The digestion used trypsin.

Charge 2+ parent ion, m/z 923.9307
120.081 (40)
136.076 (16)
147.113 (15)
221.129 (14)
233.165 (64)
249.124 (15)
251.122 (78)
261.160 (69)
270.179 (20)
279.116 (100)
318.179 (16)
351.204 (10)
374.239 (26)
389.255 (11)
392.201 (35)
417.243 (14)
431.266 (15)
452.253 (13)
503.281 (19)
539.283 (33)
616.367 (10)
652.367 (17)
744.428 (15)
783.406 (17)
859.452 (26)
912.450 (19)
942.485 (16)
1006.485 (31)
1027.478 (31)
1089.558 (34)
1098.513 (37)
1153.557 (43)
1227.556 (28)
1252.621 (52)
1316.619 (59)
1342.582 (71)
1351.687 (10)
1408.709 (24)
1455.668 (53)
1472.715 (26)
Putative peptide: MFILDEADEMLSTGFK (99%)
PTMs: none
Formula: C82H127N17O27S2
Monoisotopic mass: 1845.8529 Da
Share of listed intensity explained: 48%
Bond coverage: 13 of 15
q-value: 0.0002
Stretches of unproven order: M1-F2, G14-F15
Identified fragments:
120.08,Imm-F
147.11,y1
251.12,a2
279.12,b2
351.20,y3
392.20,b3
452.25,y4
539.28,y5
652.37,y6
783.41,y7
912.45,y8
1027.48,y9
1098.51,y10
1227.56,y11
1342.58,y12
1455.67,y13
Looks chimeric with: LFLGVYFM(ox)DQIEAGVK [z=2] - b2 261.16, y4 374.24, b4 431.27, y5 503.28, y6 616.37, y7 744.43, y8 859.45, y9 1006.49, y10 1153.56, y11 1316.62, b12 1472.72